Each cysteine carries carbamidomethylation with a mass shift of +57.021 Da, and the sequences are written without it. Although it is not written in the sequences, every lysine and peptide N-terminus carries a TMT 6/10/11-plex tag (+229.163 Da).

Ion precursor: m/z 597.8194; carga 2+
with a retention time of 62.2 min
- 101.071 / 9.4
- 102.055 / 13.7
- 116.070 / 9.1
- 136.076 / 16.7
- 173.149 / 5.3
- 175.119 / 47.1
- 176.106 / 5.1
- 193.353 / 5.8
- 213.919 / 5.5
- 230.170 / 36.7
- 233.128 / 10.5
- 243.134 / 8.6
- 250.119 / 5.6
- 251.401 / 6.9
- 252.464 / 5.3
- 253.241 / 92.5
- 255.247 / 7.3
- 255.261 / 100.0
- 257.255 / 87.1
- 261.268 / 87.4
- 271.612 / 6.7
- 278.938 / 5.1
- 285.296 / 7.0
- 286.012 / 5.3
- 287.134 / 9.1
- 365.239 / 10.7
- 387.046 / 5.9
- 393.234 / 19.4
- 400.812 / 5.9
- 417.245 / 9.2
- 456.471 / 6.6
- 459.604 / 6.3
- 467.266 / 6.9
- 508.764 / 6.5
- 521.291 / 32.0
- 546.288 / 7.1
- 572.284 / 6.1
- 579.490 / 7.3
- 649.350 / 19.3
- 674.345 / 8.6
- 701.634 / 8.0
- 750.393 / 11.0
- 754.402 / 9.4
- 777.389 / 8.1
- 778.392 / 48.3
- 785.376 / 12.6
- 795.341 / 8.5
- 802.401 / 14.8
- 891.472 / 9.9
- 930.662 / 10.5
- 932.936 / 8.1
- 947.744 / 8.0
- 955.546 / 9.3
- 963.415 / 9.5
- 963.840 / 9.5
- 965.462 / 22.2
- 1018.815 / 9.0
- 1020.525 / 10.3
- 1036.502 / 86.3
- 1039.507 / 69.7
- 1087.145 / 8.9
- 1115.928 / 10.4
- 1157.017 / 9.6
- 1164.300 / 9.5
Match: YQQELER
Certainty: secure, 99%
Modifications: only the fixed ones
Elemental formula: C49[13C]4H84N13[15N]O17
Monoisotopic mass: 1193.6243 Da
Error: -0.1 ppm
Matched intensity: 29%
Bond coverage: 6 of 6
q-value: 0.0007
Organism: Mytilus galloprovincialis
Neutral mass: 1193.624 Da
Interpreted peaks:
- 101.071 / 9.4 "immonium Q"
- 102.055 / 13.7 "immonium E"
- 116.070 / 9.1 "?"
- 136.076 / 16.7 "immonium Y"
- 173.149 / 5.3 "?"
- 175.119 / 47.1 "y(1)"
- 176.106 / 5.1 "?"
- 193.353 / 5.8 "?"
- 213.919 / 5.5 "?"
- 230.170 / 36.7 "intact tag"
- 233.128 / 10.5 "?"
- 243.134 / 8.6 "?"
- 250.119 / 5.6 "?"
- 251.401 / 6.9 "?"
- 252.464 / 5.3 "?"
- 253.241 / 92.5 "?"
- 255.247 / 7.3 "?"
- 255.261 / 100.0 "?"
- 257.255 / 87.1 "?"
- 261.268 / 87.4 "?"
- 271.612 / 6.7 "?"
- 278.938 / 5.1 "?"
- 285.296 / 7.0 "?"
- 286.012 / 5.3 "?"
- 287.134 / 9.1 "y(2)-NH3"
- 365.239 / 10.7 "a(1)"
- 387.046 / 5.9 "?"
- 393.234 / 19.4 "b(1)"
- 400.812 / 5.9 "?"
- 417.245 / 9.2 "y(3)"
- 456.471 / 6.6 "?"
- 459.604 / 6.3 "?"
- 467.266 / 6.9 "?"
- 508.764 / 6.5 "?"
- 521.291 / 32.0 "b(2)"
- 546.288 / 7.1 "y(4)"
- 572.284 / 6.1 "?"
- 579.490 / 7.3 "?"
- 649.350 / 19.3 "b(3)"
- 674.345 / 8.6 "y(5)"
- 701.634 / 8.0 "?"
- 750.393 / 11.0 "a(4)"
- 754.402 / 9.4 "?"
- 777.389 / 8.1 "?"
- 778.392 / 48.3 "b(4)"
- 785.376 / 12.6 "y(6)-NH3"
- 795.341 / 8.5 "?"
- 802.401 / 14.8 "y(6)"
- 891.472 / 9.9 "b(5)"
- 930.662 / 10.5 "?"
- 932.936 / 8.1 "?"
- 947.744 / 8.0 "?"
- 955.546 / 9.3 "?"
- 963.415 / 9.5 "?"
- 963.840 / 9.5 "?"
- 965.462 / 22.2 "?"
- 1018.815 / 9.0 "?"
- 1020.525 / 10.3 "b(6)"
- 1036.502 / 86.3 "?"
- 1039.507 / 69.7 "?"
- 1087.145 / 8.9 "?"
- 1115.928 / 10.4 "?"
- 1157.017 / 9.6 "?"
- 1164.300 / 9.5 "?"

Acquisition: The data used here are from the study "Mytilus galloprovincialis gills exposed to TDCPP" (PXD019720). The specimen is from Mytilus galloprovincialis. Sample details: run type: fraction series; material: gills; mixed conditions: control, solvent control (acetone) and TDCPP 10 µg/L at 7 and 28 days; extract: high pH reversed-phase peptide fraction; fraction: fraction 1. Enzymatic digestion was performed using trypsin. MS instrument: LTQ Orbitrap Elite.